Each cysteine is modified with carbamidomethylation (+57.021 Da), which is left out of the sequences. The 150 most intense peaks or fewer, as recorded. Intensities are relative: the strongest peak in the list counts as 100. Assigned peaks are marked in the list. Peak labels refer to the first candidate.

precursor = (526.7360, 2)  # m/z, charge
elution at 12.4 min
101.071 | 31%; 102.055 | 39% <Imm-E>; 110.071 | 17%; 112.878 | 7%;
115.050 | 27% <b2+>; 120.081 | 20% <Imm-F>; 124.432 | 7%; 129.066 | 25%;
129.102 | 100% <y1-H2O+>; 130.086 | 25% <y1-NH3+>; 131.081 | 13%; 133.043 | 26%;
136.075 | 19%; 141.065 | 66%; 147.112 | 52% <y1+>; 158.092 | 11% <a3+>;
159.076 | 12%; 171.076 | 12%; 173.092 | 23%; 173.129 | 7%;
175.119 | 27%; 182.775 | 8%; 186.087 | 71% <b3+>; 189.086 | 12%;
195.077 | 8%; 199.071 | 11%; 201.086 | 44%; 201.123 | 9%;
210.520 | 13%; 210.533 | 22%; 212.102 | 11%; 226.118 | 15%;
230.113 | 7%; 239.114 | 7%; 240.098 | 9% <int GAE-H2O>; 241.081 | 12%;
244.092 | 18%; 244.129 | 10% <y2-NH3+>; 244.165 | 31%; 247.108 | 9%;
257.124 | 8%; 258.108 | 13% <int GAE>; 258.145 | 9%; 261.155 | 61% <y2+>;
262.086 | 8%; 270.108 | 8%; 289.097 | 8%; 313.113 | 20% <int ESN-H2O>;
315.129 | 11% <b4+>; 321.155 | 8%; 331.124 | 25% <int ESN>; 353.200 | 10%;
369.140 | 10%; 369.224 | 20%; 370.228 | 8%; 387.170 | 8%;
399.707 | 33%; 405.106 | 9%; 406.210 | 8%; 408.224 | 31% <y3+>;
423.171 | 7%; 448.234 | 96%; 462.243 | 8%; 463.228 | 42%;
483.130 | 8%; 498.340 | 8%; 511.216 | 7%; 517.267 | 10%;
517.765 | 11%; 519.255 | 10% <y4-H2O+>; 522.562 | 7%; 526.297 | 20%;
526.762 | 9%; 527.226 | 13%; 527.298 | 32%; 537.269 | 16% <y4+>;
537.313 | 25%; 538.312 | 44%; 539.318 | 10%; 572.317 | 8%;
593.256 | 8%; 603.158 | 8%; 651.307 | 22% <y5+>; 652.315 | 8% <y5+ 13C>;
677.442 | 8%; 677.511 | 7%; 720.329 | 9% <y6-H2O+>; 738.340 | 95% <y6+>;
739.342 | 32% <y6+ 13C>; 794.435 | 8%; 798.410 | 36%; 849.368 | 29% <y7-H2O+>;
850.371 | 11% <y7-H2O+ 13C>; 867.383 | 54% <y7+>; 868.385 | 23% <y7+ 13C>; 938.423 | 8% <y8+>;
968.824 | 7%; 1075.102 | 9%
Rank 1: GGAESNEFNK
How sure: 99%
Mods: none
Elemental formula: C43H65N13O18
Precursor mass error: +0.4 ppm
Explained intensity: 42%
Bond coverage: 8 of 9
Source protein: Gelsolin-like protein 1 (LOC116300249, A0A6P8I8P5)
Neutral mass: 1051.457 Da
Residues whose order the peaks leave open: none

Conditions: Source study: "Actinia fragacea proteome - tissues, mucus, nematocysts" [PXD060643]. Taxon: Actinia fragacea. The sample was digested using trypsin. Analysis was carried out on Q Exactive HF.